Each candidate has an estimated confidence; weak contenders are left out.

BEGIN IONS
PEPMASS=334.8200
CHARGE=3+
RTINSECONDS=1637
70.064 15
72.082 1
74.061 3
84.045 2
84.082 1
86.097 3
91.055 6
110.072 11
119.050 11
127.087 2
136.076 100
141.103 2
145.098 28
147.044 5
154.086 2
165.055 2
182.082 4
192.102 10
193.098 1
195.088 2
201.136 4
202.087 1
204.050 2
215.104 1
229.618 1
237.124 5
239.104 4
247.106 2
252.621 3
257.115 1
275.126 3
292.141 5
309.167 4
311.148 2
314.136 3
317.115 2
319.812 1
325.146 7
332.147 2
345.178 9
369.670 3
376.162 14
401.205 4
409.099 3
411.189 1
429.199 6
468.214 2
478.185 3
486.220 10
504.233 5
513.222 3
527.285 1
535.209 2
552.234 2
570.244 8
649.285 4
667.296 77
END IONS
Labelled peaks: immonium P at 70.064, immonium T at 74.061, immonium H at 110.072, immonium Y at 136.076, y1 at 182.082, internal-GH at 195.088, a2 at 237.124, y2 at 239.104, b2-H2O at 247.106, y4++ at 257.115, internal-HH at 275.126, internal-PGH at 292.141, internal-GHH at 332.147, y7++ at 369.670, y3 at 376.162, b8++ at 411.189, internal-PGHH at 429.199, internal-PGHHG at 486.220, y4 at 513.222, y5 at 570.244, y6 at 667.296
Peptide: YTAPGHHGY (0.99)
Modifications: none | Intensity explained: 66% | Cleavages seen: 7 of 8 | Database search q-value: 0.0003 | From protein: Histone acetyltransferase KAT6B (KAT6B, Q8WYB5) | Protein's organism: Homo sapiens | Neutral mass: 1001.438 Da | Residues whose order the peaks leave open: Y1-T2

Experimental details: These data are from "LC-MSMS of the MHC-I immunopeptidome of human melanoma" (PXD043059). Species sampled: Homo sapiens. Experimental condition: extract: MHC class I immunoprecipitated peptides. No protease digestion was performed before the peptides were measured. For these measurements the instrument was orbitrap.